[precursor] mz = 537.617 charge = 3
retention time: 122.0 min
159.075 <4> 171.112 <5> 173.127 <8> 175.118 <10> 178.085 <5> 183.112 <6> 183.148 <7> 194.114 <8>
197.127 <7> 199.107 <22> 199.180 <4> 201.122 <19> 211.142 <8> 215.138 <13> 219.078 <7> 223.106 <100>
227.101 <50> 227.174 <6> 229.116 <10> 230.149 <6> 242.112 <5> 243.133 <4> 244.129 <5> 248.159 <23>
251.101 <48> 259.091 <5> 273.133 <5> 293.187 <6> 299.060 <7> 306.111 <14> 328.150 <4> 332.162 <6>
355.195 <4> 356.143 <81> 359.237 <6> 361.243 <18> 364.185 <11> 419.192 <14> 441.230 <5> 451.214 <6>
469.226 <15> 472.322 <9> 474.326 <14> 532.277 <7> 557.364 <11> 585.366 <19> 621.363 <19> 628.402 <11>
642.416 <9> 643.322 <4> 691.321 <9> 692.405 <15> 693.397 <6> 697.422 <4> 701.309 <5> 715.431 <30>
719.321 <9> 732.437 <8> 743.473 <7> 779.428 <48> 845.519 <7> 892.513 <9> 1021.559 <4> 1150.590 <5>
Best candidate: LFSP(+15.99)EEISAM(+15.99)ILTK
Reliability: 0.50
Runners-up: other (0.50)
Precursor neutral mass: 1609.829 Da
Peak labels:
230.149: y2-H2O
248.159: y2
306.111: internal SAM(+15.99)
332.162: internal AM(+15.99)I
361.243: y3
419.192: internal ISAM(+15.99)
474.326: y4
557.364: y5-CH4SO
621.363: y5
628.402: y6-CH4SO
692.405: y6
701.309: b6-H2O
715.431: y7-CH4SO
719.321: b6
779.428: y7
892.513: y8
1021.559: y9
1150.590: y10

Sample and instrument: The digest was prepared with trypsin. The mass spectrometer used for acquisition was Q Exactive.